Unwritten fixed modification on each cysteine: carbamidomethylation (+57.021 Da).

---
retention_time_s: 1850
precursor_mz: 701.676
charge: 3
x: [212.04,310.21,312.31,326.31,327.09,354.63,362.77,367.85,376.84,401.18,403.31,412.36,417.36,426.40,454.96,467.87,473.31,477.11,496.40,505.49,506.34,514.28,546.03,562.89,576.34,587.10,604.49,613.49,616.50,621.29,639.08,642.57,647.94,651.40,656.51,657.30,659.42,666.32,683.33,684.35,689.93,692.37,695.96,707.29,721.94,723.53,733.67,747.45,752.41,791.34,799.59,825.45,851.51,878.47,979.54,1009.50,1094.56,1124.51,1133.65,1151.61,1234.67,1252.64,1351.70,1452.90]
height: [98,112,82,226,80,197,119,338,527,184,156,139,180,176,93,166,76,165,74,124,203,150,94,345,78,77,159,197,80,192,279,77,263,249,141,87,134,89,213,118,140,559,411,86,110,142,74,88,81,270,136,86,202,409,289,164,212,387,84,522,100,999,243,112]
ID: REDLHTVTGDTSVADLMSR [firm, 99%]
PTMs: none; Formula: C85H143N27O33S; Calculated mass: 2102.0062 Da; Matched intensity: 65%; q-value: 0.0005; Observed mass: 2102.006 Da
Annotation:
- y4, 506.34
- y5, 621.29
- y6, 692.37
- y7, 791.34
- y8, 878.47
- y9, 979.54
- y10, 1094.56
- y11, 1151.61
- y11++, 576.34
- y12, 1252.64
- y13, 1351.70
- b3, 401.18
- b4, 514.28
- b5, 651.40
- b5++, 326.31
- b6, 752.41
- b6++, 376.84
- b7, 851.51
- b7++, 426.40
- b9, 1009.50
- b9++, 505.49
- b10, 1124.51
- b10++, 562.89
- b11++, 613.49
- b15++, 799.59
- b11-H2O++, 604.49
- b12-H2O++, 647.94
- b14-NH3++, 733.67
- prec-H2O+++, 695.96

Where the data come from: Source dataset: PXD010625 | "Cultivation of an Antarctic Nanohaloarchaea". The proteins had been digested by trypsin. Recorded on Orbitrap Fusion Lumos. Fragment masses are of low resolution, good to about 0.5 m/z.